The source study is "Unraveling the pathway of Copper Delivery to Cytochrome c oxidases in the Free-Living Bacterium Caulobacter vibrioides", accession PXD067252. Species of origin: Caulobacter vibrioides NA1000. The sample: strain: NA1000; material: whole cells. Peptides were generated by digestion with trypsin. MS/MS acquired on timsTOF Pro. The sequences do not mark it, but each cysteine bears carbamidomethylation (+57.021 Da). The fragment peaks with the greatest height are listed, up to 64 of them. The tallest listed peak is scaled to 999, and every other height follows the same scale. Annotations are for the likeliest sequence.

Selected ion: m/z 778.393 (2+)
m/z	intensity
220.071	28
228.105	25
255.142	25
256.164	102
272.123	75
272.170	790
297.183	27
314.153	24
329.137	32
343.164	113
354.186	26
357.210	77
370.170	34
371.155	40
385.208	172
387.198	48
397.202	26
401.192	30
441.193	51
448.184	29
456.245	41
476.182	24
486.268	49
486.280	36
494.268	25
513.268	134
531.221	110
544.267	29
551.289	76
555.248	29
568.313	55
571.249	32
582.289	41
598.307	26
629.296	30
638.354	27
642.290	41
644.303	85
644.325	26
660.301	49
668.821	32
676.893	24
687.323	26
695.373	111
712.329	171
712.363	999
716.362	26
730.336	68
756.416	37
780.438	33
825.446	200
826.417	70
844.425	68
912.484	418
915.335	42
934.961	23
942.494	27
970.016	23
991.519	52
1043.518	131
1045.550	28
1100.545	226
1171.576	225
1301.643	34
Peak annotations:
272.17	y2 +PR
387.20	y3 +D
486.27	y4 +V
712.36	y6 +PE
825.45	y7 +L
912.48	y8 +S
1043.52	y9 +M
1100.55	y10 +G
1171.58	y11 +A
256.16	b3 +LAA
385.21	b4 +E
456.25	b5 +A
513.27	b6 +G
644.30	b7 +M
844.43	b9 +SL
255.14	y2-NH3
370.17	y3-NH3
826.42	b9-H2O
272.12	AAE internal
343.16	AAEA internal
Leading candidate: LAAEAGMSLPEVDPR, probability 0.99
Molecular formula: C66H110N18O23S
Matched intensity: 69%
Cleavages seen: 10 of 14
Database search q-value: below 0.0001
Precursor neutral mass: 1554.771 Da
Stretches of unproven order: L1-A3, P10-E11, P14-R15